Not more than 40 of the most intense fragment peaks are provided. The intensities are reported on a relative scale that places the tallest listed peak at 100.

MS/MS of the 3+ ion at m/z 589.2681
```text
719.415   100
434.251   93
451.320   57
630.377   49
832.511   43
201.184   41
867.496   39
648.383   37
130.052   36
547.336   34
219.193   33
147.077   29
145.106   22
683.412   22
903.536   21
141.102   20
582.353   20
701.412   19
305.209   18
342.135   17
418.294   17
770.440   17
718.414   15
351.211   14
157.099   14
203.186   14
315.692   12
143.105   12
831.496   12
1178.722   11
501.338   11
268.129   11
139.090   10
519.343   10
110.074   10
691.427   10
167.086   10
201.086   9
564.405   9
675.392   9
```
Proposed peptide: (itraq8)-LTWHSC(mmts)PEDEAQ, 0.90
Modifications: an iTRAQ 8-plex tag on the N-terminus and methylthio (MMTS) blocking on C6
Chemical formula: C68[13C]7H112N19[15N]O25S2
Calculated monoisotopic mass: 1764.7754 Da
Bond coverage: 3 of 11
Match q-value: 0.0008
Organism: Homo sapiens
Neutral mass: 1764.782 Da
Order taken from the database: W3-A11
Fragment annotation:
| m/z | ion |
|---|---|
| 110.07 | immonium H |
| 130.05 | y1-NH3 |
| 147.08 | y1 |
| 201.09 | y2-NH3 |
| 418.29 | b1 |
| 501.34 | b2-H2O |
| 519.34 | b2 |

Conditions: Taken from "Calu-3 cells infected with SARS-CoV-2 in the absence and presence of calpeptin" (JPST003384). The sample originates from Homo sapiens. Proteolysis: trypsin. Run on TripleTOF 5600.